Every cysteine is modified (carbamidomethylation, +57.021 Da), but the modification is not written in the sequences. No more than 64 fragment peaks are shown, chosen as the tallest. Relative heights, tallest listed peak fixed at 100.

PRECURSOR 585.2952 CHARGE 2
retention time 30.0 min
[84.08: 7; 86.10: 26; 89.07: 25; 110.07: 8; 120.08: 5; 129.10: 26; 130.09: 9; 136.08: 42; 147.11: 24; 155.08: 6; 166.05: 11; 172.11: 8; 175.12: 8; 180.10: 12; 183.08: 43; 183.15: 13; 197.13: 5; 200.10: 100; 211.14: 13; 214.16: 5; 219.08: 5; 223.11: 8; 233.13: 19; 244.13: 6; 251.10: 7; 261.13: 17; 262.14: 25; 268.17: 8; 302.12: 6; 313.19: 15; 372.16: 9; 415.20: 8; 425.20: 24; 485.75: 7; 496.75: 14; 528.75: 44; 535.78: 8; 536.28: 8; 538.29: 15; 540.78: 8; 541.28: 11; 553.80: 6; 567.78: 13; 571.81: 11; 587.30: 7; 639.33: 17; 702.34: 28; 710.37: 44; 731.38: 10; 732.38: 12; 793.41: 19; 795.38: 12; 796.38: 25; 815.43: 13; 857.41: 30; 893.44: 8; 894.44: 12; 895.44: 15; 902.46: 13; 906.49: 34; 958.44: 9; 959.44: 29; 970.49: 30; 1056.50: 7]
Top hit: AQLM[Oxidation]ATLYDK (almost certain, 99%)
Modifications: oxidation on M4 | Formula: C51H84N12O17S | Monoisotopic mass: 1168.5798 Da | Intensity explained: 54% | Bonds covered: 8 of 9 | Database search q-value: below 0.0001 | Order taken from the database: A1-Q2
Peak labels:
Imm-K-NH3	84.08
Imm-L/I	86.10
y1-H2O	129.10
y1-NH3	130.09
Imm-Y	136.08
y1	147.11
a2	172.11
b2-NH3	183.08
b2	200.10
int. M[Oxidation]A	219.08
y2-H2O	244.13
int. LM[Oxidation]	261.13
y2	262.14
b3	313.19
y3	425.20
y8++	485.75
y4	538.29
y9-H2O++	540.78
y5	639.33
y6	710.37
y7-CH4SO	793.41
y7	857.41
y8-CH4SO	906.49
y8	970.49

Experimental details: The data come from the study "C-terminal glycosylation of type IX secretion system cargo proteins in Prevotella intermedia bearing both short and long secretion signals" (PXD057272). This sample is of Prevotella intermedia ATCC 25611 = DSM 20706 origin. Enzymatic digestion was performed using trypsin. Data acquired on Orbitrap Fusion Lumos.